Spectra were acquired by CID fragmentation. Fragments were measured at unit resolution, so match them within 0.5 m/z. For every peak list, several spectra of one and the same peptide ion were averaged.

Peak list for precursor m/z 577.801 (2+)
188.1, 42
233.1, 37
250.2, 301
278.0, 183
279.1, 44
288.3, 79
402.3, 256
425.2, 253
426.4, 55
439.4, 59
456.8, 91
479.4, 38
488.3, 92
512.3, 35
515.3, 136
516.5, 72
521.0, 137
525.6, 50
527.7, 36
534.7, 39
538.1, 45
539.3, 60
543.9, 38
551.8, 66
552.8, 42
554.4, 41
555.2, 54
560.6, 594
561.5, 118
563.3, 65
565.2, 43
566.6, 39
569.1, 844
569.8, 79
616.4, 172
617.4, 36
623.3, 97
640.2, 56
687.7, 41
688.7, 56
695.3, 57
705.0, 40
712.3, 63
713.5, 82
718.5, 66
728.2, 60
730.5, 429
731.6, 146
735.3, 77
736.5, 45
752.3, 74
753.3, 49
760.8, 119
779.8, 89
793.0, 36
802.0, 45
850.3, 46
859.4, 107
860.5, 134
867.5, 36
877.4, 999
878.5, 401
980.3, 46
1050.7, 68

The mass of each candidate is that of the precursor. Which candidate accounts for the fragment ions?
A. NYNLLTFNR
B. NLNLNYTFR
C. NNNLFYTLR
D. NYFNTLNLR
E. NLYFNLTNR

Answer D: NYFNTLNLR.

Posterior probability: 0.99
Peak annotations:
- a2, 250.2
- b2, 278.0
- y2, 288.3
- y3, 402.3
- b3, 425.2
- b3 13C, 426.4
- y7(2+), 439.4
- y4, 515.3
- y8(2+), 521.0
- b4, 539.3
- parent-H2O(2+), 569.1
- y5, 616.4
- y5 13C, 617.4
- b5-NH3, 623.3
- b5, 640.2
- y6-NH3, 713.5
- y6, 730.5
- y6 13C, 731.6
- b6-H2O, 735.3
- b7-NH3, 850.3
- y7-H2O, 859.4
- y7-NH3, 860.5
- b7, 867.5
- y7, 877.4
- y7 13C, 878.5